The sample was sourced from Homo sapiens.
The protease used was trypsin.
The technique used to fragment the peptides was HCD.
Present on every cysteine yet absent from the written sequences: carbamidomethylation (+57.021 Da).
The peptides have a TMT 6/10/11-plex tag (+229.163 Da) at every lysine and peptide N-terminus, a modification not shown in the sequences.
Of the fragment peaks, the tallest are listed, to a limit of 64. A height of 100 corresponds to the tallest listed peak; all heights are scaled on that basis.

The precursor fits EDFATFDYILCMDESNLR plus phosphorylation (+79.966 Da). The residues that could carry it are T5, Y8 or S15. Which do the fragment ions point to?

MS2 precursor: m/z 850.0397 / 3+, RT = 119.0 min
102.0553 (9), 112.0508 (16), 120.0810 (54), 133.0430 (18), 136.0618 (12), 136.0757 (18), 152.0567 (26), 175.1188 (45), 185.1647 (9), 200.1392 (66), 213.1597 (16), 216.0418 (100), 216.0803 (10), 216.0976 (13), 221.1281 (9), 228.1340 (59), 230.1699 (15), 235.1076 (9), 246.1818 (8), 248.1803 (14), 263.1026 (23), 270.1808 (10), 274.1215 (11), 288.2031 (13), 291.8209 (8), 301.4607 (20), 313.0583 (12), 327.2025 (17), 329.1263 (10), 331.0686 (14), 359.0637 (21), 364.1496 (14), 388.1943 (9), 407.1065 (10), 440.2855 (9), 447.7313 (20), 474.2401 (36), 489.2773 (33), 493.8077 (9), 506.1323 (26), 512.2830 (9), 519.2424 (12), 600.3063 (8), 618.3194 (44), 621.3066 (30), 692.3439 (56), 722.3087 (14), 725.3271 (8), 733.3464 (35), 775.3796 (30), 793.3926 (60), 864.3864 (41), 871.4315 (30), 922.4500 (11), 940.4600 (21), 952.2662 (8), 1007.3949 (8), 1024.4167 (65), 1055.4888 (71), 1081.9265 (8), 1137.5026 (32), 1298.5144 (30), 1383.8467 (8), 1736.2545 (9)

The position is Y8, as in EDFATFDY(ph)ILCMDESNLR. Checked against b(5) at 793.3926, b(6) at 940.4600 and b(7) at 1055.4888: Y8 fits, no fit for T5. Compatible with y(5) at 618.3194, y(7) at 864.3864 and y(8) at 1024.4167: Y8. Not compatible: S15.

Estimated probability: 99%
Marked peaks:
102.0553	E immonium
120.0810	F immonium
133.0430	C(cam) immonium
136.0757	Y immonium
175.1188	y(1)
200.1392	internal-NL-CO
216.0418	Y(ph) immonium
228.1340	internal-NL
230.1699	whole tag
235.1076	internal-DF-CO
263.1026	internal-DF
274.1215	internal-LC
288.2031	y(2)
331.0686	internal-DY(ph)-CO
359.0637	internal-DY(ph)
364.1496	internal-TFD
407.1065	internal-CMD
474.2401	b(2)
489.2773	y(4)
506.1323	internal-FDY(ph)
600.3063	y(5)-H2O
618.3194	y(5)
621.3066	b(3)
692.3439	b(4)
733.3464	y(6)
775.3796	b(5)-H2O
793.3926	b(5)
864.3864	y(7)
922.4500	b(6)-H2O
940.4600	b(6)
1007.3949	y(8)-NH3
1024.4167	y(8)
1055.4888	b(7)
1137.5026	y(9)
1298.5144	b(8)